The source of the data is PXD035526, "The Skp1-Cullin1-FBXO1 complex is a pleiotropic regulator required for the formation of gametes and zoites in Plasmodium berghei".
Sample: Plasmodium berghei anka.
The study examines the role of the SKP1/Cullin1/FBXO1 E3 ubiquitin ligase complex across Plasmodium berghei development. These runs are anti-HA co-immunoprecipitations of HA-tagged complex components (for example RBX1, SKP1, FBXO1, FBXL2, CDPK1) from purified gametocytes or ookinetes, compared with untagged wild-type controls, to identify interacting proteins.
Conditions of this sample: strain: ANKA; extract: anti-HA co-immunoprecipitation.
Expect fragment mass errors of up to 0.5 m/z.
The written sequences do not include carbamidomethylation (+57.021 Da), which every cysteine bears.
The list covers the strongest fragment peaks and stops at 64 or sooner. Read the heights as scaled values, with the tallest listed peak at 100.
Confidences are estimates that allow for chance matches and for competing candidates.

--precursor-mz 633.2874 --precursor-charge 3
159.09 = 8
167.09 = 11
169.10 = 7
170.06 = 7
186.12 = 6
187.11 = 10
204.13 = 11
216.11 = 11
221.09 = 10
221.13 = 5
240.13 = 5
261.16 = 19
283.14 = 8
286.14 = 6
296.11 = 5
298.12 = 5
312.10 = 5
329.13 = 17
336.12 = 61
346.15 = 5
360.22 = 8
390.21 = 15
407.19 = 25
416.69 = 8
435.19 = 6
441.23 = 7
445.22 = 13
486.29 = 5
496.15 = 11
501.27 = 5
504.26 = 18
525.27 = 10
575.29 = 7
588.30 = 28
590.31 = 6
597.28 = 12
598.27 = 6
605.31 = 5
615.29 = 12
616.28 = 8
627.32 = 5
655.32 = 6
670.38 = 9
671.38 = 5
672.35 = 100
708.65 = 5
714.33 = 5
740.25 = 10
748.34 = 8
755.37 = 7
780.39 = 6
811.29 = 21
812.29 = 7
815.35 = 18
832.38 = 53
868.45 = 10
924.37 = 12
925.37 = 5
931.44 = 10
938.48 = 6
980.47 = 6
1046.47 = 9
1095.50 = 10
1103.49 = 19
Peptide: unassigned